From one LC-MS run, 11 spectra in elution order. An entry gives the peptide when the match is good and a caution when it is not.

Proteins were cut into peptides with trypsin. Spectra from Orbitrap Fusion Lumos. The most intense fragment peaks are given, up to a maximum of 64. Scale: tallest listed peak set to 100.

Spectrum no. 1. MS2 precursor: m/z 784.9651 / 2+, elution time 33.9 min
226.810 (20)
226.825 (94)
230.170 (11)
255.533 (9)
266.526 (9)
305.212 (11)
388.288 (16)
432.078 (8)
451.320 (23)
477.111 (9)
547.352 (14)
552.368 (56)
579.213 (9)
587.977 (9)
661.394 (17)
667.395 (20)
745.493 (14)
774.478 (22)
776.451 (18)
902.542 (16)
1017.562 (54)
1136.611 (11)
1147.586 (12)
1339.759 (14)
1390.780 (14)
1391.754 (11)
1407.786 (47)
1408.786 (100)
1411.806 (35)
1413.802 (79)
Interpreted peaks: 305.212 cleaved tag, 451.320 y1, 552.368 y2, 661.394 b3, 667.395 y3, 774.478 b4, 776.451 prec-17(2+), 902.542 b6, 1017.562 b7
Best hit: (tmtpro)-AERIAGDTK(tmtpro)
Posterior probability: 0.99

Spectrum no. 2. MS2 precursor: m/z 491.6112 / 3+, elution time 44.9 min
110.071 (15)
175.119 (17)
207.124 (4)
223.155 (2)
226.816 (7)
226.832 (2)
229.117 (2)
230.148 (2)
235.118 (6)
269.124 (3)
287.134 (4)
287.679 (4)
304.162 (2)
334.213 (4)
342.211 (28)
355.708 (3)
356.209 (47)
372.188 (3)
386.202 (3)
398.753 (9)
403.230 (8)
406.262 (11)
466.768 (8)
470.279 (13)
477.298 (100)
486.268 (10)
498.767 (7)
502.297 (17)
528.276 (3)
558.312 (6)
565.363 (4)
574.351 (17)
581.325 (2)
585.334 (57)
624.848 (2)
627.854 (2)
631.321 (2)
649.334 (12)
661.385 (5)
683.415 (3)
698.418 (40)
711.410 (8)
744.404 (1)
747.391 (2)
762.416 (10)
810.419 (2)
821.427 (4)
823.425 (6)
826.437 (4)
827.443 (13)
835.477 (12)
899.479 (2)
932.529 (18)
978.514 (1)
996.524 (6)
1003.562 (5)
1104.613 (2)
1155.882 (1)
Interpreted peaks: 110.071 immonium H, 175.119 y1, 207.124 internal PH-28, 229.117 internal VE, 235.118 internal PH, 287.134 y2-17, 304.162 y2, 356.209 b4(2+), 386.202 y3-17, 403.230 y3, 406.262 b1, 466.768 y8-64(2+), 470.279 prec-64(3+), 477.298 b2, 486.268 b6(2+), 498.767 y8(2+), 502.297 y4, 574.351 b3, 585.334 b8(2+), 631.321 y5-18, 649.334 y5, 683.415 a4, 698.418 y6-64, 711.410 b4, 744.404 y6-18, 762.416 y6, 835.477 y7-64, 899.479 y7, 932.529 y8-64, 978.514 y8-18, 996.524 y8, 1003.562 y9-64
Best hit: (tmtpro)-TAPHIM(ox)VVER
Posterior probability: 0.99

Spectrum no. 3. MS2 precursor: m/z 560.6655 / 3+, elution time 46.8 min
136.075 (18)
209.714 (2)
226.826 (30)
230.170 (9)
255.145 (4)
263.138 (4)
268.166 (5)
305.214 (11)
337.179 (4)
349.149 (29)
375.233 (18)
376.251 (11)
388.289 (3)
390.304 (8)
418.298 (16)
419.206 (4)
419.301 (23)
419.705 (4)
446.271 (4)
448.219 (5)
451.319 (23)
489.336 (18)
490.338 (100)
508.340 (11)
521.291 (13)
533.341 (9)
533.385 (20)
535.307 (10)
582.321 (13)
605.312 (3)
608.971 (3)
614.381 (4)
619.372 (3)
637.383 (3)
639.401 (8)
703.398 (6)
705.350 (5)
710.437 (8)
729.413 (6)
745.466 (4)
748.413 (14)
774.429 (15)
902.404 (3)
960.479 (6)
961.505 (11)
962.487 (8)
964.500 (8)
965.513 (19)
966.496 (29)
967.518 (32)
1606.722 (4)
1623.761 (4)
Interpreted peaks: 305.214 cleaved tag, 451.319 y1, 535.307 b2, 639.401 y3, 703.398 b4, 710.437 y4, 774.429 b5
Best hit: (tmtpro)-TEPAAPVASTK(tmtpro)
Posterior probability: 0.90

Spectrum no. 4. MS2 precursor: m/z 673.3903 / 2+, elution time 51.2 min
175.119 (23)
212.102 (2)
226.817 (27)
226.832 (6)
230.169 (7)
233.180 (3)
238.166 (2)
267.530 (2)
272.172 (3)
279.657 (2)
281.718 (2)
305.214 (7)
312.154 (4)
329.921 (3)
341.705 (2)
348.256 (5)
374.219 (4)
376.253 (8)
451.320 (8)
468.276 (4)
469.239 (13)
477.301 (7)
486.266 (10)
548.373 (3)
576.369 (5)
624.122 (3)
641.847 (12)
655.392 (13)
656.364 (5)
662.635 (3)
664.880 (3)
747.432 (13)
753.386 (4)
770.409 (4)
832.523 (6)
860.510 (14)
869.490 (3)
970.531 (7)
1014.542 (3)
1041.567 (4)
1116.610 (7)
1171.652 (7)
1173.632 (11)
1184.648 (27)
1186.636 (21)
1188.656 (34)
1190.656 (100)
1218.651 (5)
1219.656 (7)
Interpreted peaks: 175.119 y1, 305.214 cleaved tag, 312.154 internal PVD, 348.256 a1, 376.253 b1, 469.239 y4-17, 477.301 b2, 486.266 y4, 548.373 a3, 576.369 b3, 656.364 y6, 664.880 prec-17(2+), 747.432 b5, 753.386 y7-17, 770.409 y7, 832.523 a6, 860.510 b6, 869.490 y8, 970.531 y9, 1171.652 b9
Best hit: (tmtpro)-ATVNGLPVDR
Posterior probability: 0.99

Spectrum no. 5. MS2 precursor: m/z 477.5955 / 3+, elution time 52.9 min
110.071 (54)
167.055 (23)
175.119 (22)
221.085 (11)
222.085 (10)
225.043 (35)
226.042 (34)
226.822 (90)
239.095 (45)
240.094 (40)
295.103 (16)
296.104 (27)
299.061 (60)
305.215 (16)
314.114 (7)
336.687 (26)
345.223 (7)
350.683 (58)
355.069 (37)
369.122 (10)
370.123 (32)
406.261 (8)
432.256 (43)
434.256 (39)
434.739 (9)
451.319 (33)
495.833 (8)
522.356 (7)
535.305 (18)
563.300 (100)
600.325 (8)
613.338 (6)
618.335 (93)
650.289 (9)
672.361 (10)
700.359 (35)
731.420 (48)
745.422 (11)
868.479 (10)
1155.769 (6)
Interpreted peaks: 110.071 immonium H, 175.119 y1, 305.215 cleaved tag, 345.223 y3, 350.683 b3(2+), 406.261 a1, 432.256 y4, 434.256 b1, 434.739 y7(2+), 535.305 a2, 563.300 b2, 600.325 y5-18, 618.335 y5, 672.361 a3, 700.359 b3, 731.420 y6, 868.479 y7
Best hit: (tmtpro)-EEHLWSVAR
Posterior probability: 0.99

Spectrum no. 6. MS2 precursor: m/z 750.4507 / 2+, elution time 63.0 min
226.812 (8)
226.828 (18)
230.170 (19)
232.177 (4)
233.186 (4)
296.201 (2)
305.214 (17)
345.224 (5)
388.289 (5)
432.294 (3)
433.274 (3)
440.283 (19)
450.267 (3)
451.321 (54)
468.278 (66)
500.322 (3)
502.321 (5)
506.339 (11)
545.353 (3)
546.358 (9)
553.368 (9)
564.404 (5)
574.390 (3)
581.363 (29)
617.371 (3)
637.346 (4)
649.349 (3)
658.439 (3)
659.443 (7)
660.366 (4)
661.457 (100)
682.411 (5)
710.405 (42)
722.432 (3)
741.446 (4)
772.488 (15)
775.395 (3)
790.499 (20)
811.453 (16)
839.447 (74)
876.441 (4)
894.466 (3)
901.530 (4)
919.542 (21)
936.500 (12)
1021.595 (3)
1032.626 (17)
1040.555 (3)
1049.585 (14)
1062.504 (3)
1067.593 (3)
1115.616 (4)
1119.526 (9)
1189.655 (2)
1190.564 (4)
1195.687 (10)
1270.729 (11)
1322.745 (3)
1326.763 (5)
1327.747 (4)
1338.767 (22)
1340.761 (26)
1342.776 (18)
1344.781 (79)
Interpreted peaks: 305.214 cleaved tag, 440.283 a1, 451.321 y1, 468.278 b1, 553.368 a2, 564.404 y2, 581.363 b2, 661.457 y3, 682.411 a3, 710.405 b3, 741.446 prec-18(2+), 772.488 y4-18, 790.499 y4, 811.453 a4, 839.447 b4, 901.530 y5-18, 919.542 y5, 936.500 b5, 1021.595 a6, 1032.626 y6, 1049.585 b6
Best hit: (tmtpro)-YIEEPIK(tmtpro)
Posterior probability: 0.99

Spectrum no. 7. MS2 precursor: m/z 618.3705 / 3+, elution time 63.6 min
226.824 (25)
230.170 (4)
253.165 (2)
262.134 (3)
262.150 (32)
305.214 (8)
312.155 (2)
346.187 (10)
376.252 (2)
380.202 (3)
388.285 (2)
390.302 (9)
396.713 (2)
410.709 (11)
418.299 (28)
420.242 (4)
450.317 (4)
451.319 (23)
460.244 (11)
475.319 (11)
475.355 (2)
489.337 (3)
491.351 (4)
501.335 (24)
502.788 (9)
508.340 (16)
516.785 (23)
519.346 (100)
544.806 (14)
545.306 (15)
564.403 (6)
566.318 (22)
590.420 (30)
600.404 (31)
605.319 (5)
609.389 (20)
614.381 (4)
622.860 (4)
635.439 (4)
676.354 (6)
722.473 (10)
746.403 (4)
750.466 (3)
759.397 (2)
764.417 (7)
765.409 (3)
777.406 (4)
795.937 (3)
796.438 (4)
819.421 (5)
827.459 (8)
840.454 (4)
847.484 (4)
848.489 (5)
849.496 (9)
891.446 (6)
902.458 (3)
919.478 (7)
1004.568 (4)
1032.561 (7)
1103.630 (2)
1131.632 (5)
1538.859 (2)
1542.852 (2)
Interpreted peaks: 305.214 cleaved tag, 346.187 b3(2+), 410.709 b4(2+), 451.319 y1, 460.244 b5(2+), 508.340 y2, 516.785 b6(2+), 566.318 b7(2+), 609.389 y3, 622.860 b8(2+), 722.473 y4, 902.458 b5-17, 919.478 b5, 1004.568 a6, 1032.561 b6, 1103.630 a7, 1131.632 b7
Best hit: (tmtpro)-RDDEVIVLTGK(tmtpro)
Posterior probability: 0.98
Further peaks fit a co-eluting peptide: (tmtpro)-DQGATNLTDALK(tmtpro)/3 at m/z 619.02, with 564.403 y2, 605.319 b3, 635.439 y3, 676.354 b4, 750.466 y4, 777.406 b5, 891.446 b6

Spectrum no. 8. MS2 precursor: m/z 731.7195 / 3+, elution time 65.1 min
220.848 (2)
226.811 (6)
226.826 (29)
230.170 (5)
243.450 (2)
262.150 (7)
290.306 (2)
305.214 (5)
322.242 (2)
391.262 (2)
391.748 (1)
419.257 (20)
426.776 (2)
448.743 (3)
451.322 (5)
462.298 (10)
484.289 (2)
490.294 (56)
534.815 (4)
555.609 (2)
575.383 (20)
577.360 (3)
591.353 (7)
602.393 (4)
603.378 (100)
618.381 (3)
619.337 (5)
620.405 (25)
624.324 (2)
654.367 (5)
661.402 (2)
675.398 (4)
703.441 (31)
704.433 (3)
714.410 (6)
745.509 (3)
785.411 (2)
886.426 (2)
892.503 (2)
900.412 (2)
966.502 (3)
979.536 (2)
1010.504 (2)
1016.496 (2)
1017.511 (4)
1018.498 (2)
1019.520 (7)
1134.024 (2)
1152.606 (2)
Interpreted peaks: 262.150 y2, 305.214 cleaved tag, 624.324 b3, 654.367 y9(2+), 785.411 y11(2+), 886.426 b5, 966.502 b12(2+)
Best hit: (tmtpro)-GFDFDGQEALK(tmtpro)DSR
Posterior probability: 0.60

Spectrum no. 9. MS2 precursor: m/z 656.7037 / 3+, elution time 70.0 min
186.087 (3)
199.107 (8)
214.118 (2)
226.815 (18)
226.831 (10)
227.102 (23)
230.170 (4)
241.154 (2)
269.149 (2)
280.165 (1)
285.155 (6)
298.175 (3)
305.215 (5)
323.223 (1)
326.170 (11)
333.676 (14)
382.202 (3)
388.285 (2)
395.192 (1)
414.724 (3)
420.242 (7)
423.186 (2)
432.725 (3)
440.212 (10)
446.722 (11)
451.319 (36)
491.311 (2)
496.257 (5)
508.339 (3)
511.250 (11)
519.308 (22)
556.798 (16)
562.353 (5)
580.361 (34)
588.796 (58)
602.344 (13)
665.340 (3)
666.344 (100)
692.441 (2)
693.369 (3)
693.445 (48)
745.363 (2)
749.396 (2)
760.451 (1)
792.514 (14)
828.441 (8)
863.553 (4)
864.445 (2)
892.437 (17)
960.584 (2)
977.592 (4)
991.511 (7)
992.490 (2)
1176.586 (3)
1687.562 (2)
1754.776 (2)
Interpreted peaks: 186.087 internal NA, 199.107 internal PE-28, 214.118 internal VN, 227.102 internal PE, 285.155 internal VNA, 305.215 cleaved tag, 326.170 internal PEV, 420.242 b1, 440.212 internal PEVN, 451.319 y1, 491.311 a2, 511.250 internal PEVNA, 519.308 b2, 562.353 y2-18, 580.361 y2, 602.344 b3-64, 666.344 b3, 693.445 y3, 792.514 y4, 828.441 b5-64, 863.553 y5, 864.445 a5, 892.437 b5, 977.592 y6, 991.511 b6, 1176.586 b8
Best hit: (tmtpro)-DVM(ox)PEVNAVLEK(tmtpro)
Posterior probability: 0.99

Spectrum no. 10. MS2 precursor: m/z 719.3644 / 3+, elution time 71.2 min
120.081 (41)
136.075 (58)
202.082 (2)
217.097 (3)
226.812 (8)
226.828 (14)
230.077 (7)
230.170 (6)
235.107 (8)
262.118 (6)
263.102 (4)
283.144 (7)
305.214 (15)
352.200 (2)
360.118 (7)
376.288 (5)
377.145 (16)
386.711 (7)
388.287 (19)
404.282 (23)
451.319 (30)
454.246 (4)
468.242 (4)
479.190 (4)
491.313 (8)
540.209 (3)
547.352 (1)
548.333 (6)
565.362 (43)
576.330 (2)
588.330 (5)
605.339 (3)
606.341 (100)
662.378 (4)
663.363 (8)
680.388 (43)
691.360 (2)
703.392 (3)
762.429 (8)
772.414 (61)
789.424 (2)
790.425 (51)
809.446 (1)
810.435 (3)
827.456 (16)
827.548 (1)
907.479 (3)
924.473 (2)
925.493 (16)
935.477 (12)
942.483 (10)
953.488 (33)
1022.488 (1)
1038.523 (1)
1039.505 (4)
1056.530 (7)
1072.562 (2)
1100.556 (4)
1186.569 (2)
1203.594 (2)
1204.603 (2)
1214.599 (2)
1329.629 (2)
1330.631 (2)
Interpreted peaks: 120.081 immonium F, 136.075 immonium Y, 202.082 internal ND-28, 230.077 internal ND, 235.107 internal DF-28, 262.118 internal FN, 263.102 internal DF, 305.214 cleaved tag, 376.288 a1, 377.145 internal FND, 404.282 b1, 451.319 y1, 491.313 b2, 540.209 internal YFND, 547.352 y2-18, 548.333 y2-17, 565.362 y2, 588.330 b3-18, 606.341 b3, 662.378 y3-18, 663.363 y3-17, 680.388 y3, 703.392 b4, 762.429 a5, 772.414 b5-18, 790.425 b5, 809.446 y4-18, 810.435 y4-17, 827.456 y4, 924.473 y5-18, 925.493 a6, 935.477 b6-18, 942.483 y5, 953.488 b6, 1038.523 y6-18, 1039.505 y6-17, 1056.530 y6, 1072.562 a7, 1100.556 b7, 1186.569 y7-17, 1203.594 y7, 1204.603 y7 isotope, 1214.599 b8, 1329.629 b9, 1330.631 b9 isotope
Best hit: (tmtpro)-VSDPSYFNDFDNK(tmtpro)
Posterior probability: 0.99

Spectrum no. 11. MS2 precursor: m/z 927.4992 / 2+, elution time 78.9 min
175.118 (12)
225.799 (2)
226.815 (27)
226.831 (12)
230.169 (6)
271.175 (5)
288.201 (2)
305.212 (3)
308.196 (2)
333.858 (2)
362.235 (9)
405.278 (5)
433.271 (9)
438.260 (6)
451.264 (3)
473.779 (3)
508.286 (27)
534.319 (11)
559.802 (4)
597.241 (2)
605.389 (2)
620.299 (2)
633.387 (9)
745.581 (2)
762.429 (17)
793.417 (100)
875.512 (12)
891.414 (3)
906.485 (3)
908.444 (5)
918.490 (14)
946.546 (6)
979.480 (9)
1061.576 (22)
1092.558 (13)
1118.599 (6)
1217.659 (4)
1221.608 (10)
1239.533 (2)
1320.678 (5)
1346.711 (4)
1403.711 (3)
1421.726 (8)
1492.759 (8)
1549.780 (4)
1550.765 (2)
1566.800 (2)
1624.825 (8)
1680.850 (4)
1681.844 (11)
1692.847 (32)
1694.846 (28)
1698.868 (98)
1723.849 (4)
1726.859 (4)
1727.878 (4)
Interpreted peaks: 175.118 y1, 271.175 y2-17, 288.201 y2, 305.212 cleaved tag, 362.235 b1, 405.278 a2, 433.271 b2, 451.264 y3, 508.286 y4, 534.319 b3, 605.389 a4, 620.299 y5-17, 633.387 b4, 762.429 b5, 793.417 y7, 875.512 b6, 891.414 y8-17, 908.444 y8, 918.490 prec-18(2+), 946.546 b7, 979.480 y9, 1061.576 b8, 1092.558 y10, 1118.599 b9, 1217.659 b10, 1221.608 y11, 1320.678 y12, 1346.711 b11, 1421.726 y13, 1492.759 y14, 1566.800 b13
Best hit: (tmtpro)-GATVELADGVEGYLR
Posterior probability: 0.99